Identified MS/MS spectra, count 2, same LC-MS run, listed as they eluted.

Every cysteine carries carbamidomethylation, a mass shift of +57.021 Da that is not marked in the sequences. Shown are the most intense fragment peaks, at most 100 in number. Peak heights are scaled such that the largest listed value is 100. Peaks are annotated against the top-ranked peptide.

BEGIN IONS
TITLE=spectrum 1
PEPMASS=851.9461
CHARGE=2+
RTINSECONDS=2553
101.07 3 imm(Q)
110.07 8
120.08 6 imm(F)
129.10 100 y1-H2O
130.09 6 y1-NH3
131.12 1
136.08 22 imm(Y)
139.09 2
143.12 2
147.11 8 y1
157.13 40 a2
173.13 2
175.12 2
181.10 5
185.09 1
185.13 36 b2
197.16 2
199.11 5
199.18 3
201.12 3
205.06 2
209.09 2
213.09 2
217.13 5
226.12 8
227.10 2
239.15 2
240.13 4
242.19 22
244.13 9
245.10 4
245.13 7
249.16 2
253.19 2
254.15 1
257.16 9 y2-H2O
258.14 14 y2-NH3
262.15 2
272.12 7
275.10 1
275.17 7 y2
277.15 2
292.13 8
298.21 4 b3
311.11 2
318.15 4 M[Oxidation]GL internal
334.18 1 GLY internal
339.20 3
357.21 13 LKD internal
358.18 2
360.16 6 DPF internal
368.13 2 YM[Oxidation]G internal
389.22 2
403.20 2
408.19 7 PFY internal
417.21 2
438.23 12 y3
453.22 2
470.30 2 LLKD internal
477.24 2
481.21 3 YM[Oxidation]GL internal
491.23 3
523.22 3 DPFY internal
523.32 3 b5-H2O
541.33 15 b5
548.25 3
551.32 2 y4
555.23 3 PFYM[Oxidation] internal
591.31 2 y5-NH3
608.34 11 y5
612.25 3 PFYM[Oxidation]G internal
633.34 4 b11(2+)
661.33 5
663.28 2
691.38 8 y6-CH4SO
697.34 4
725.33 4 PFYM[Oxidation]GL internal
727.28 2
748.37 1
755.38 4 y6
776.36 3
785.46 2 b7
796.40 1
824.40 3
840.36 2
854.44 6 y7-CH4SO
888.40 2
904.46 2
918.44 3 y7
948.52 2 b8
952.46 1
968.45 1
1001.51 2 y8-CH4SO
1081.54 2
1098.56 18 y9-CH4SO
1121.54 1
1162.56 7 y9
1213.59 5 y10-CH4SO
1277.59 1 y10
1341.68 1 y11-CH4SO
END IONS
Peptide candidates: {"ALLKDPFYM[Oxidation]GLYQK": 0.99}
Mods: oxidation on M9
Calculated monoisotopic mass: 1701.8800 Da

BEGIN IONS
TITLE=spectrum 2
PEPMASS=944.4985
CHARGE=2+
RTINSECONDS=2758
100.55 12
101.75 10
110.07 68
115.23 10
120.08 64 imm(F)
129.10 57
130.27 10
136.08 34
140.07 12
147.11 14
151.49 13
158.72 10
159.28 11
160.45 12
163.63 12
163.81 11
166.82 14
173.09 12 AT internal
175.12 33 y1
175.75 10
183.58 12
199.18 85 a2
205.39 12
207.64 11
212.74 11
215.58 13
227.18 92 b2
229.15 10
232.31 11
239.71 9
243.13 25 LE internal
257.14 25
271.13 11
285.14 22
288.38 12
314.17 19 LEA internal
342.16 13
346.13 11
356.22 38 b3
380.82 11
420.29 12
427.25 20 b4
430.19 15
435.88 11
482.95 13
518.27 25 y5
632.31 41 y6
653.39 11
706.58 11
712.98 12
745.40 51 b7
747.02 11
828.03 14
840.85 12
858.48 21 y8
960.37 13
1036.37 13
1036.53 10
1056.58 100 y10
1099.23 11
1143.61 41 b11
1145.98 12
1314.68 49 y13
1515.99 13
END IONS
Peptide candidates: {"LLEAFGNSPTIINGNATR": 0.99}
Mods: none
Calculated monoisotopic mass: 1886.9850 Da

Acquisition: The sample comes from Homo sapiens. Conditions of this sample: clinical group: histologically normal; time: adult; material: B cells; extract: basic reversed-phase peptide fractionation; method: basic reversed-phase fractionation, LTQ Orbitrap Velos; fraction: 17. Fragmentation by HCD.